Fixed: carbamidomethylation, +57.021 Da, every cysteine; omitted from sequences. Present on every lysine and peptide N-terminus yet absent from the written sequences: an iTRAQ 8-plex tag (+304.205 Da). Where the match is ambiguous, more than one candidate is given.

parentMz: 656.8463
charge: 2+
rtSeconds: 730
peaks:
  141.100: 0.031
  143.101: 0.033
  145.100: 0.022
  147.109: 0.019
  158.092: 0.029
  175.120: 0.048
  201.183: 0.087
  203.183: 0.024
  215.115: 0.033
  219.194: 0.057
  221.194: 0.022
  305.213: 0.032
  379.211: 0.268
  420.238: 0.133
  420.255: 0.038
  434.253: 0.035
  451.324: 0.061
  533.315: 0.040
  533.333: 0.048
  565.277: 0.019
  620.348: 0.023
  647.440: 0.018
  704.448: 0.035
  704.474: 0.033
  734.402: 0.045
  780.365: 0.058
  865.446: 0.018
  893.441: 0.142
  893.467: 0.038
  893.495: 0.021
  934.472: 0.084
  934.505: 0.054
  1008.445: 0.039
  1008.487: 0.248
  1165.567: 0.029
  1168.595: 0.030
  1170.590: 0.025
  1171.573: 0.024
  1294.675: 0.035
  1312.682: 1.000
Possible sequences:
1) DLSQADFGR	0.99
Modifications: only the fixed ones; Bond coverage: 6 of 8; Taxon: Arachis hypogaea; Observed mass: 1311.678 Da; Residues the ladder does not order: A5-D6, F7-G8
What each peak is:
175.120,y1 +R
379.211,y3 +FG
565.277,y5 +AD
780.365,y7 +SQ
893.441,y8 +L
420.238,b1 +D
533.315,b2 +L
620.348,b3 +S
934.472,b6 +QAD
158.092,y1-NH3
215.115,y2-NH3
1312.682,p
305.213,intact tag

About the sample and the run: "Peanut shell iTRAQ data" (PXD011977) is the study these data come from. Material from Arachis hypogaea was analysed. The sample: run type: fraction series; material: shell; extract: high-pH reversed-phase peptide fraction; itraq channels: mixed treatment conditions. The protein sample was treated with trypsin for digestion. MS instrument: TripleTOF 5600.